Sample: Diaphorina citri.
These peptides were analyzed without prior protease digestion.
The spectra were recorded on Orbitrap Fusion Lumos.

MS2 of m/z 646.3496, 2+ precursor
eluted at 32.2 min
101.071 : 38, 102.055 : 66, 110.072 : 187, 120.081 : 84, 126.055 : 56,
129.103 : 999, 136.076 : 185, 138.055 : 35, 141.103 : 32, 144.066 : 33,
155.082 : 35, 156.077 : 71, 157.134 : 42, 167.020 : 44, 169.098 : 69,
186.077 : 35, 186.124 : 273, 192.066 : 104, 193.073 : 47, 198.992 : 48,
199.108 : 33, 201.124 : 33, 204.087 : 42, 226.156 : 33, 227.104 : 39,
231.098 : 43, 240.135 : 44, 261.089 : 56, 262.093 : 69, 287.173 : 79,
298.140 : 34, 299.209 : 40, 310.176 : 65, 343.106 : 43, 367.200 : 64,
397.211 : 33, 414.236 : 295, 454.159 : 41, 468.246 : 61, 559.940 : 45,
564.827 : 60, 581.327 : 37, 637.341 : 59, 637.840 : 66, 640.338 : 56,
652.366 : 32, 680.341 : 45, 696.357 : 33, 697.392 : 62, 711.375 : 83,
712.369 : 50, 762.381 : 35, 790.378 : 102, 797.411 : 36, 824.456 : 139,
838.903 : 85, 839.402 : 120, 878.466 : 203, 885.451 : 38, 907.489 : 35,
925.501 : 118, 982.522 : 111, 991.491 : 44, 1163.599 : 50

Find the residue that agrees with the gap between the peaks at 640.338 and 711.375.
Difference 71.037, in line with alanine (A) (residue mass 71.037).

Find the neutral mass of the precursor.
Neutral mass: 1290.685 Da; formula: (m/z − 1.00728) × 2.

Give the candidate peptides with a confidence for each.
KGLDPEALTGKY
ID confidence: 0.99
Next best: -

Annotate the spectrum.
- Imm-E, 102.055
- Imm-Y, 136.076
- b_2-NH3, 169.098
- b_2, 186.124
- int TGK, 287.173
- int PEA, 298.140
- b_3, 299.209
- y_2, 310.176
- y_3, 367.200
- b_4-NH3, 397.211
- b_4, 414.236
- y_4, 468.246
- y_5, 581.327
- p-H2O++, 637.341
- p-NH3++, 637.840
- b_6, 640.338
- y_6, 652.366
- b_7, 711.375
- b_8, 824.456
- y_8, 878.466
- b_9-H2O, 907.489
- b_9, 925.501
- b_10, 982.522
- y_11, 1163.599

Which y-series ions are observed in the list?
y2, y3, y4, y5, y6, y8 and y11.